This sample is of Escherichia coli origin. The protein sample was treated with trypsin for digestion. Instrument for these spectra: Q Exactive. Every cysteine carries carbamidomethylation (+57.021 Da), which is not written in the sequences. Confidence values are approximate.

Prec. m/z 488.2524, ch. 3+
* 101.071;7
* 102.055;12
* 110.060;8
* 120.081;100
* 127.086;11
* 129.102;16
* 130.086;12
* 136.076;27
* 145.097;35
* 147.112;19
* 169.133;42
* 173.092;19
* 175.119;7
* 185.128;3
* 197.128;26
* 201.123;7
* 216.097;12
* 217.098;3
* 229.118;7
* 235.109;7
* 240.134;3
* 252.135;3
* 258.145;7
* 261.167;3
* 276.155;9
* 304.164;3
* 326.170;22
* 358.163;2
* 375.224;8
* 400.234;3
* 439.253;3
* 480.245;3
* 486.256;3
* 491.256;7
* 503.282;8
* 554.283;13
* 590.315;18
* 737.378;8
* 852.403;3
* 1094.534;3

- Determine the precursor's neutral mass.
  1461.735 Da, the result of (m/z minus 1.00728) times 3.

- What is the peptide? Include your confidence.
  ATPVELDFSQVEK
Match confidence: very high, 99%

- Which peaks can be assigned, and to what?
  147.112	y1 +K
276.155	y2 +E
375.224	y3 +V
503.282	y4 +Q
590.315	y5 +S
737.378	y6 +F
852.403	y7 +D
1094.534	y9 +EL
173.092	b2 +AT
129.102	y1-H2O
130.086	y1-NH3
258.145	y2-H2O
486.256	y4-NH3
252.135	b3-H2O
480.245	b5-H2O
145.097	a2
169.133	int. PV-CO
197.128	int. PV
201.123	int. VE-CO
216.097	int. SQ
217.098	int. FS-H2O
229.118	int. VE
235.109	int. FS
326.170	int. PVE
358.163	int. ELD
439.253	int. PVEL
554.283	int. PVELD
101.071	immonium Q
102.055	immonium E
120.081	immonium F

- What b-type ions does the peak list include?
  b2.

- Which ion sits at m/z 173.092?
  m/z 173.092 is labelled b2, which refers to the first 2 residues (AT), charge 1+.